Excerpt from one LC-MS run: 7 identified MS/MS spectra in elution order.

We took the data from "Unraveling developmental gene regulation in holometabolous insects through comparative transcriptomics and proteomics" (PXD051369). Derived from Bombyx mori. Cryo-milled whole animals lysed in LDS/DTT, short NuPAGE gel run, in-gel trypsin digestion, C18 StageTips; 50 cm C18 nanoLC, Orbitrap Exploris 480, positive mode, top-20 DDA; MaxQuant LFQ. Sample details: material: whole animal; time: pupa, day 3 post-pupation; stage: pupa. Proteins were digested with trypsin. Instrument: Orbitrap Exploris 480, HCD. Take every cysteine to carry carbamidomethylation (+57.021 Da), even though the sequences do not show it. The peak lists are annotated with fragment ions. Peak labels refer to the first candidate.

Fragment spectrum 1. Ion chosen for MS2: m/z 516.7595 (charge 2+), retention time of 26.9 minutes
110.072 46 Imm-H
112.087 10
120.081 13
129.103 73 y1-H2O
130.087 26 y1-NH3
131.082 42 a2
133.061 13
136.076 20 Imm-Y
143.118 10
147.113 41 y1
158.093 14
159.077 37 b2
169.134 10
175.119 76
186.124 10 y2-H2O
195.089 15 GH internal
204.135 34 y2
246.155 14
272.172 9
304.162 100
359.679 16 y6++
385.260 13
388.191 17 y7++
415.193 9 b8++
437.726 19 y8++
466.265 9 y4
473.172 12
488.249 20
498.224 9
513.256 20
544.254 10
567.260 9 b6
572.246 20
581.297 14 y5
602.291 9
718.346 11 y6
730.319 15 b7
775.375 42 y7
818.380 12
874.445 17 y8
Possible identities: {"SAVGHDYVGK": "near certain, 99%"}
Neutral mass: 1031.504 Da
Residues the ladder does not order: S1-A2

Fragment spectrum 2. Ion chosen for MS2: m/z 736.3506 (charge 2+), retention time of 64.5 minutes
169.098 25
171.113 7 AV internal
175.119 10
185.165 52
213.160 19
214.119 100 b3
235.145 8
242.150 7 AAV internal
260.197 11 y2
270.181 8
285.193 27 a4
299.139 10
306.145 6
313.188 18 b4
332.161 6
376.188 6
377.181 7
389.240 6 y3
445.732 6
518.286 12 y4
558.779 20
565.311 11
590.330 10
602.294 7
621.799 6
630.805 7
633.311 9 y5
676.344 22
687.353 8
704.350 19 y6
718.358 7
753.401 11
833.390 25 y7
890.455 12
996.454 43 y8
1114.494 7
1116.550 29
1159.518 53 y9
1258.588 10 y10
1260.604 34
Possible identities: {"AAAVYYEADEELK": "near certain, 99%"}
Neutral mass: 1470.687 Da
Residues the ladder does not order: L12-K13

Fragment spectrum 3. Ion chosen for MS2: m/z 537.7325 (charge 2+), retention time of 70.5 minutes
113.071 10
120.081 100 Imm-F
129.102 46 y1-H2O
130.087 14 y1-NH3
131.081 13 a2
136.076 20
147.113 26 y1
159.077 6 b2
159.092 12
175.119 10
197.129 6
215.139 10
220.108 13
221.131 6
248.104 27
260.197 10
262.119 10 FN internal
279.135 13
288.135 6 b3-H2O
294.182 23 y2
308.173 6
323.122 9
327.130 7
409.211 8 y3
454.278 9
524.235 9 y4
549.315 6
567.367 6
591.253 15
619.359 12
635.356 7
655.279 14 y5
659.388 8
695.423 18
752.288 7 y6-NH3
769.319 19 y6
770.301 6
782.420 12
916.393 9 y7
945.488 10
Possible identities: {"GTFNMDDFK": "near certain, 99%"}
Neutral mass: 1073.450 Da
Residues the ladder does not order: G1-T2

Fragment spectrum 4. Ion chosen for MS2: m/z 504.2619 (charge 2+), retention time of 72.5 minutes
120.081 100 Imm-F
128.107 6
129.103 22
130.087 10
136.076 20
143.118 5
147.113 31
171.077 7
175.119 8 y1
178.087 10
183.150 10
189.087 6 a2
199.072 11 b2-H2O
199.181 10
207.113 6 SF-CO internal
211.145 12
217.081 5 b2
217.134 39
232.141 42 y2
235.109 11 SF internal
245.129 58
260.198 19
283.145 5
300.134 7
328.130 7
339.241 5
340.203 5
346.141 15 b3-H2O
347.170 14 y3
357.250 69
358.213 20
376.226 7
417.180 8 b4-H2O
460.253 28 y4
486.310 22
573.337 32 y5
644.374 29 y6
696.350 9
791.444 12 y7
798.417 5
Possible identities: {"ESFALIDGR": "near certain, 99%"}
Neutral mass: 1006.509 Da
Residues the ladder does not order: E1-S2

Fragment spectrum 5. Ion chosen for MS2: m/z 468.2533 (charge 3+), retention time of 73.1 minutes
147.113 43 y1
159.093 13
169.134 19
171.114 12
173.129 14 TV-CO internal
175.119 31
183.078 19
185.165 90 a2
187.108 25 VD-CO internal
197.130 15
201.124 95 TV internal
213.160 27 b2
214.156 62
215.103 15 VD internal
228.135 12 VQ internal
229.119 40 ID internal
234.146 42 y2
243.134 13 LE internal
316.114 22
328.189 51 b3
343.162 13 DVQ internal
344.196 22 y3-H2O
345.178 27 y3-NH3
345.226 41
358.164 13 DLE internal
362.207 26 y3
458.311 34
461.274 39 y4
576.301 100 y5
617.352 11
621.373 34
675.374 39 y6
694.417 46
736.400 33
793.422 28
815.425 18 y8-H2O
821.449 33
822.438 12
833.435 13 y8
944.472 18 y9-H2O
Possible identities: {"VIDLEGTVDVQSK": "near certain, 99%"}
Neutral mass: 1401.738 Da
Residues the ladder does not order: V1-I2, L4-E5, G6-T7

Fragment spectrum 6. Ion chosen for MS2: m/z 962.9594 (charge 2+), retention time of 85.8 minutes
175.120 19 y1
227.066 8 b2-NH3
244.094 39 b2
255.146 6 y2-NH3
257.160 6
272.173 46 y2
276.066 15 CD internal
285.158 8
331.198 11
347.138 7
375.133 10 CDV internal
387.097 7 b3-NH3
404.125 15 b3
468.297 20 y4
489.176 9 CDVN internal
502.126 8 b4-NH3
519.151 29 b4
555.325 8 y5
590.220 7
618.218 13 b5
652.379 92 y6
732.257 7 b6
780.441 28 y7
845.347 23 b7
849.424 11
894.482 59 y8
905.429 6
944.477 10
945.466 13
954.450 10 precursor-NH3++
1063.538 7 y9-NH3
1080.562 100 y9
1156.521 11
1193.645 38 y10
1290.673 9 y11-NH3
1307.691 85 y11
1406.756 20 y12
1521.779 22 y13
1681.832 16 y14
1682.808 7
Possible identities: {"DQCDVNLWNQPSPVPR": "very likely, 90%"}
Neutral mass: 1923.904 Da
Residues the ladder does not order: D1-Q2, P13-V14

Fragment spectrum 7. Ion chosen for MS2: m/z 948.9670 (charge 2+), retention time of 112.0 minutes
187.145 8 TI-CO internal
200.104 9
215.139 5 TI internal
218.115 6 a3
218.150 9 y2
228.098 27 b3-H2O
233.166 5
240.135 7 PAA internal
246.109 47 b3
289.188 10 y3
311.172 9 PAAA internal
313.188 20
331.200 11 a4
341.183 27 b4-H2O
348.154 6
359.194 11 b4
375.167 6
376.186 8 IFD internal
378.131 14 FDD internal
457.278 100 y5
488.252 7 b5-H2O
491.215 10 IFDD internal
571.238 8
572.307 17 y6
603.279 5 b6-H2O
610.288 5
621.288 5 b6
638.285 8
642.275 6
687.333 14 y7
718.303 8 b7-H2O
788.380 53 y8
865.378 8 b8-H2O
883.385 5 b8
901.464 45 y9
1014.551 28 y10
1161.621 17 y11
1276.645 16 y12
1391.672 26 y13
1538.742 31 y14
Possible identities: {"SGTIFDDFLITDDPAAAK": "near certain, 99%"}
Neutral mass: 1895.919 Da
Residues the ladder does not order: S1-T3, P14-A15, A17-K18